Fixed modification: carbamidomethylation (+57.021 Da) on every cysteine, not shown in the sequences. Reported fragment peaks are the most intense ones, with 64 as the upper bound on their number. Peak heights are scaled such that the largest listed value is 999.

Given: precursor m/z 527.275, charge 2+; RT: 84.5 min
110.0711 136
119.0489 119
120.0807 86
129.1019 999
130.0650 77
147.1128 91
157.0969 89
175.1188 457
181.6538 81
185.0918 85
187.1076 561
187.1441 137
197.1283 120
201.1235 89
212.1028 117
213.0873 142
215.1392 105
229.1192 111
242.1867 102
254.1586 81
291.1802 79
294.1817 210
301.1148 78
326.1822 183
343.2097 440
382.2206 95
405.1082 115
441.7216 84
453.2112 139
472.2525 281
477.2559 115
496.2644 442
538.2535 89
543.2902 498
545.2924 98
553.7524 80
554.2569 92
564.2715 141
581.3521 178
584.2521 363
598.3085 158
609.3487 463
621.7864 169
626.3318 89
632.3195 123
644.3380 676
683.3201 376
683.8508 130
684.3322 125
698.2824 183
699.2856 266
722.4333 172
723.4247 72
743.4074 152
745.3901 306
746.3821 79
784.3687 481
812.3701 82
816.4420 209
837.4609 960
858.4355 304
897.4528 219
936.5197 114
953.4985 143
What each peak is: y1 = 175.1188 | y3 = 453.2112 | y4 = 584.2521 | y5 = 683.3201 | y6 = 784.3687 | y7 = 897.4528 | b2 = 157.0969 | a2 = 129.1019 | a3 = 242.1867
Match: GVLTVMYDR
P(correct): 0.99
Mods: none
Calculated mass: 1052.5325 Da
Intensity explained: 24%
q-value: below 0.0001
Protein match: DNA gyrase subunit A (gyrA, P9WG47)
Species: Mycobacterium tuberculosis
Measured neutral mass: 1052.535 Da
Likely also present: RPQNLLDVTAEPAR [z=3] - y3 = 343.2097 | b3 = 382.2206 | y4 = 472.2525 | b4 = 496.2644 | y5 = 543.2902 | b5 = 609.3487 | y6 = 644.3380 | b6 = 722.4333 | y7 = 743.4074 | b7 = 837.4609 | y8 = 858.4355

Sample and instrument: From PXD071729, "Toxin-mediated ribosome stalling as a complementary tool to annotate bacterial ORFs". The sample was obtained from Mycobacterium tuberculosis H37Rv. Proteins were digested with trypsin. Instrument used: Orbitrap Eclipse.